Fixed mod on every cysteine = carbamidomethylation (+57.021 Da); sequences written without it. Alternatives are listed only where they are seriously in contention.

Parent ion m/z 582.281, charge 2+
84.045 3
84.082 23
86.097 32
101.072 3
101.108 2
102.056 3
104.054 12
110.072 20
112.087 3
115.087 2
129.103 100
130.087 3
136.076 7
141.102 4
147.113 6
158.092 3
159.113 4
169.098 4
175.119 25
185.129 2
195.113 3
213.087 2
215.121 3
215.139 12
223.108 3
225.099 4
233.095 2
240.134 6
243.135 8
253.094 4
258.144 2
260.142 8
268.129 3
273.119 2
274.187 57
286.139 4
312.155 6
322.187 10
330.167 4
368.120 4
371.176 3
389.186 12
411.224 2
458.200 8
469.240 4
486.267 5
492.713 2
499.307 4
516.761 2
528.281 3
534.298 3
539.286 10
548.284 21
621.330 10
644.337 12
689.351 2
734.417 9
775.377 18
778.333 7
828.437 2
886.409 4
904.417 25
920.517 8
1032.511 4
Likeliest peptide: MKEMGTPDVR
ID confidence: almost certain, 99%
PTMs: none | Share of listed intensity explained: 40% | Backbone bonds with an ion: 7 of 9 | From protein: Large ribosomal subunit protein eL31 (RPL31, P62899)
Marked peaks:
y2 274.187
y8 904.417
y1 175.119
imm K-NH3 84.082
y7 775.377
imm M 104.054
b3 389.186
y6 644.337
b2 260.142
int PDV 312.155
y4 486.267
y8-H2O 886.409
y4-NH3 469.240
y9 1032.511
imm R-NH3 112.087
imm E 102.056
b3-H2O 371.176
imm E-H2O 84.045
y1-NH3 158.092
y9²⁺ 516.761
imm K 101.108

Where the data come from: organism=Homo sapiens. Sample details: material: lung tissue; clinical group: lung squamous cell carcinoma tumor; method: label-free LC-MS/MS, Q Exactive, basic reversed-phase fractionation; fraction: bRPLC fraction 03. Tandem mass spectra were obtained by HCD.